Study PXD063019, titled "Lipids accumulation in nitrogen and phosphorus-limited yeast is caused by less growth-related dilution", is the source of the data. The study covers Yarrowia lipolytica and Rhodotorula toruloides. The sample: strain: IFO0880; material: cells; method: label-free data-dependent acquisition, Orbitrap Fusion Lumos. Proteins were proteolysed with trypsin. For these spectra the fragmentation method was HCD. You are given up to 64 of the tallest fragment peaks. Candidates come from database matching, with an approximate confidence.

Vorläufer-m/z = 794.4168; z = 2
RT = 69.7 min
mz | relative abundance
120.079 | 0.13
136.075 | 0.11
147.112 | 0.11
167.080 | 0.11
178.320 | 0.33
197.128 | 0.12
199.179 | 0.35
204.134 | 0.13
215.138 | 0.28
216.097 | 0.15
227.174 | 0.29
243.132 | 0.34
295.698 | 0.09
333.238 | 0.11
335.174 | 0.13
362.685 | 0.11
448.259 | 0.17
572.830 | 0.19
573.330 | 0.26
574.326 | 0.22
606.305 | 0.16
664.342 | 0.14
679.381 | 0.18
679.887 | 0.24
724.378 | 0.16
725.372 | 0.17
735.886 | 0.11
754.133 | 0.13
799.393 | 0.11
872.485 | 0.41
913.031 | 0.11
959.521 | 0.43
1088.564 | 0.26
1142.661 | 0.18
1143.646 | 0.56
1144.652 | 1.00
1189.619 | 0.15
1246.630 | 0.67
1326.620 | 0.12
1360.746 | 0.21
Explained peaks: 147.112 [y1 +K]; 204.134 [y2 +G]; 335.174 [y3 +M]; 448.259 [y4 +I]; 872.485 [y8]; 959.521 [y9 +S]; 1088.564 [y10 +E]; 1189.619 [y11 +T]; 1246.630 [y12 +G]; 243.132 [b2 +EL]; 664.342 [y13-H2O^2+]; 215.138 [a2]
Leading candidate: ELVGTESPDLVIMGK
Match confidence: secure, 99%
Mods: none
Elemental formula: C69H118N16O24S
Theoretical neutral mass: 1586.8226 Da
Error: -2.2 ppm
Explained intensity: 35%
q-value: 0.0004
Precursor neutral mass: 1586.819 Da
Order not fixed by the main ion series: E1-L2, P8-V11